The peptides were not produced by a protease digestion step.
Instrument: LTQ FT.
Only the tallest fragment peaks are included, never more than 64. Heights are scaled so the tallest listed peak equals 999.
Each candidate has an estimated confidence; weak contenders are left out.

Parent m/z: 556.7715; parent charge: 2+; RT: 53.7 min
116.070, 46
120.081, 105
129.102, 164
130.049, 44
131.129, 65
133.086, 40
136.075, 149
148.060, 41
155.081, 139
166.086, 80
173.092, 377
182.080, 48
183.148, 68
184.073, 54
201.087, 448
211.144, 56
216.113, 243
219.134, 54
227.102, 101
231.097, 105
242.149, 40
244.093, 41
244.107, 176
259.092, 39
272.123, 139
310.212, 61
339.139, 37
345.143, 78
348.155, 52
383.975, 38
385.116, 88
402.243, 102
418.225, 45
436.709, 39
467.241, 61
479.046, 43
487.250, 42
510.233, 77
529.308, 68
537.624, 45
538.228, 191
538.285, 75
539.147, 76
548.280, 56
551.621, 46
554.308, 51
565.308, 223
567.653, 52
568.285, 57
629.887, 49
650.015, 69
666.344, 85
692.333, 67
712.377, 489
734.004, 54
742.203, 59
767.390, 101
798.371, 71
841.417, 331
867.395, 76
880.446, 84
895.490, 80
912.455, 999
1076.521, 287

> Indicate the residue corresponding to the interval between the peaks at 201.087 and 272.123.
The gap equals 71.036 and corresponds to alanine (A), which has a residue mass of 71.037.

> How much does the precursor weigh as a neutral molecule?
Take the m/z, subtract 1.00728, multiply what remains by 2, and you get 1111.528 Da.

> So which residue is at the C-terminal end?
The residue is valine (V).

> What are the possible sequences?
AEAEFYRQV - confident

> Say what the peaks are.
F immonium 120.081, Y immonium 136.075, a2 173.092, b2 201.087, b3 272.123, internal AEF 348.155, y3 402.243, internal FYR 467.241, y4-NH3 548.280, y4 565.308, y5 712.377, y6 841.417, b7 867.395, y7 912.455

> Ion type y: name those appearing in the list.
y3, y4, y5, y6 and y7.